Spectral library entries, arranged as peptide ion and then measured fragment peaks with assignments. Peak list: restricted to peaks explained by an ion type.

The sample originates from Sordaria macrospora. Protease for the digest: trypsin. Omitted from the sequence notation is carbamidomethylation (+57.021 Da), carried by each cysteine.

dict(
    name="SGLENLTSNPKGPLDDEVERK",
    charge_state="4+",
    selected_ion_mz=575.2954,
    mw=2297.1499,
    peakList={171.08: (3, "internal-TS-18"), 171.11: (9, "internal-GL"), 187.14: (5, "internal-LT-28"), 189.09: (3, "internal-TS"), 200.14: (38, "internal-NL-28"), 202.08: (7, "internal-SN"), 215.14: (24, "internal-LT"), 216.10: (3, "internal-EN-28"), 226.08: (19, "internal-EN-18"), 226.15: (39, "internal-PK"), 228.13: (12, "internal-NL"), 240.13: (6, "b3-18"), 243.13: (11, "internal-LE"), 244.09: (25, "internal-EN"), 258.14: (24, "b3"), 283.18: (3, "internal-PKG"), 300.15: (3, "internal-GLE"), 303.21: (15, "y2"), 311.17: (9, "internal-NLT-18"), 329.18: (4, "internal-NLT"), 330.69: (3, "y5^2+"), 339.16: (7, "internal-LEN-18"), 357.18: (9, "internal-LEN"), 359.19: (3, "a4"), 369.18: (2, "b4-18"), 387.19: (5, "b4"), 432.26: (20, "y3"), 441.20: (3, "internal-PLDD"), 445.72: (3, "y7^2+"), 484.20: (8, "b5-17"), 493.31: (2, "internal-PKGPL"), 531.33: (26, "y4"), 614.32: (3, "b6"), 642.35: (10, "y5-18"), 643.34: (5, "y11^2+"), 660.37: (23, "y5"), 748.88: (9, "y13^2+"), 775.39: (48, "y6"), 834.42: (7, "y15-17^2+"), 890.42: (37, "y7"), 1003.49: (5, "y8"), 1100.56: (31, "y9"), 1139.57: (4, "y10-18"), 1140.55: (3, "y10-17"), 1157.59: (99, "y10"), 1285.67: (2, "y11"), 1382.73: (66, "y12"), 1583.79: (53, "y14"), 1684.85: (100, "y15"), 1797.92: (23, "y16"), 1911.96: (6, "y17")}
)
Match probability: 99%

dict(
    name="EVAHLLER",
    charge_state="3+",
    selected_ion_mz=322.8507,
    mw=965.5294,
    peakList={72.08: (47, "Imm-V"), 84.05: (32, "Imm-E-18"), 86.10: (45, "Imm-L/I"), 102.06: (5, "a1"), 110.07: (35, "Imm-H"), 112.09: (2, "Imm-R-17"), 175.12: (25, "y1"), 181.11: (21, "internal-AH-28"), 199.18: (1, "internal-LL-28"), 201.12: (8, "a2"), 209.10: (68, "internal-AH"), 211.11: (6, "b2-18"), 223.16: (5, "internal-HL-28"), 227.18: (2, "internal-LL"), 251.15: (8, "internal-HL"), 286.15: (3, "y2-18"), 287.13: (3, "y2-17"), 304.16: (28, "y2"), 308.17: (2, "internal-VAH"), 334.20: (28, "y5^2+"), 369.72: (26, "y6^2+"), 417.25: (48, "y3"), 419.20: (18, "b4-18"), 512.32: (3, "y4-18"), 513.30: (3, "y4-17"), 530.33: (100, "y4"), 532.29: (3, "b5-18"), 667.39: (3, "y5")}
)
Match probability: 99%

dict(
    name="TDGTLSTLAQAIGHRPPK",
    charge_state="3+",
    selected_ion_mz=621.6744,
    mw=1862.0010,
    peakList={129.10: (5, "y1-18"), 131.08: (2, "internal-GT-28"), 145.06: (2, "internal-DG-28"), 159.08: (5, "internal-GT"), 173.05: (4, "internal-DG"), 185.13: (2, "internal-LA"), 187.14: (2, "internal-TL-28"), 189.09: (25, "a2"), 199.07: (2, "b2-18"), 200.10: (2, "internal-AQ"), 215.14: (5, "internal-TL"), 217.08: (38, "b2"), 226.15: (2, "y2-18"), 244.17: (4, "y2"), 256.09: (9, "b3-18"), 274.10: (16, "b3"), 284.16: (7, "internal-TLS-18"), 286.18: (1, "internal-TLA"), 302.17: (2, "internal-TLS"), 313.19: (2, "internal-LAQ"), 317.69: (2, "y5^2+"), 341.22: (32, "y3"), 347.16: (2, "a4"), 357.14: (15, "b4-18"), 373.21: (2, "internal-STLA"), 375.15: (8, "b4"), 438.26: (2, "y8^2+"), 470.22: (6, "b5-18"), 497.32: (18, "y4"), 502.29: (2, "y9^2+"), 537.81: (7, "y10^2+"), 557.25: (1, "b6-18"), 594.35: (8, "y11^2+"), 634.38: (14, "y5"), 644.88: (14, "y12^2+"), 691.40: (64, "y6"), 744.93: (41, "y14^2+"), 795.46: (11, "y15^2+"), 804.48: (29, "y7"), 814.96: (7, "y16-18^2+"), 823.97: (54, "y16^2+"), 872.48: (4, "y17-18^2+"), 875.52: (34, "y8"), 881.48: (14, "y17^2+"), 986.55: (3, "y9-17"), 1003.58: (30, "y9"), 1057.58: (3, "y10-17"), 1074.62: (27, "y10"), 1187.69: (6, "y11"), 1288.75: (5, "y12"), 1357.76: (8, "y13-18"), 1375.78: (100, "y13")}
)
Match probability: 99%

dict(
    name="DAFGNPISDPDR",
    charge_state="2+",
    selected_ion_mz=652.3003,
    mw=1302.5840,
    peakList={120.08: (53, "Imm-F"), 159.08: (10, "a2"), 175.12: (15, "y1"), 183.15: (6, "internal-PI-28"), 185.06: (2, "internal-SD-18"), 187.07: (9, "b2"), 191.12: (7, "internal-AF-28"), 201.12: (2, "internal-IS"), 203.07: (1, "internal-SD"), 205.10: (5, "internal-FG"), 211.14: (3, "internal-PI"), 213.08: (1, "internal-DP"), 219.11: (12, "internal-AF"), 298.18: (1, "internal-PIS"), 316.13: (1, "b3-18"), 319.14: (12, "internal-FGN"), 334.14: (6, "b3"), 370.17: (2, "y3-17"), 387.20: (57, "y3"), 391.16: (4, "b4"), 400.20: (10, "y7^2+"), 413.20: (4, "internal-PISD"), 502.22: (2, "y4"), 505.20: (2, "b5"), 589.26: (19, "y5"), 702.34: (7, "y6"), 781.38: (2, "y7-18"), 799.39: (100, "y7"), 913.44: (10, "y8"), 970.46: (27, "y9"), 1117.52: (6, "y10")}
)
Match probability: 99%

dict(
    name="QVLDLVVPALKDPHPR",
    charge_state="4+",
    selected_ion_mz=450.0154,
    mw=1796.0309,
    peakList={141.10: (5, "internal-PA-28"), 169.10: (15, "internal-PA"), 175.12: (3, "y1"), 185.16: (1, "internal-VL-28"), 200.14: (4, "a2"), 201.12: (3, "internal-LD-28"), 205.12: (4, "y3^2+"), 207.12: (2, "internal-PH-28"), 213.16: (2, "internal-VL"), 228.13: (4, "b2"), 229.12: (6, "internal-LD"), 235.12: (9, "internal-PH"), 242.19: (3, "internal-LK"), 244.13: (1, "internal-KD"), 255.15: (2, "y2-17"), 272.17: (20, "y2"), 282.18: (6, "internal-PAL"), 296.20: (1, "internal-VVP"), 323.21: (1, "b3-18"), 324.19: (2, "b3-17"), 328.19: (5, "internal-VLD"), 341.22: (3, "b3"), 342.20: (3, "internal-LDL"), 357.22: (2, "internal-LKD"), 375.21: (2, "y6^2+"), 409.23: (6, "y3"), 428.25: (2, "a4"), 438.23: (7, "b4-18"), 439.22: (7, "b4-17"), 441.27: (4, "internal-VLDL"), 456.24: (8, "b4"), 489.26: (1, "y4-17"), 506.28: (100, "y4"), 525.30: (17, "internal-PALKD"), 551.32: (7, "b5-18"), 552.31: (3, "b5-17"), 569.33: (10, "b5"), 621.31: (6, "y5"), 640.40: (2, "a6"), 650.39: (6, "b6-18"), 668.40: (6, "b6"), 749.41: (7, "y6"), 862.49: (10, "y7"), 933.53: (8, "y8"), 1030.58: (31, "y9"), 1129.65: (2, "y10")}
)
Match probability: 99%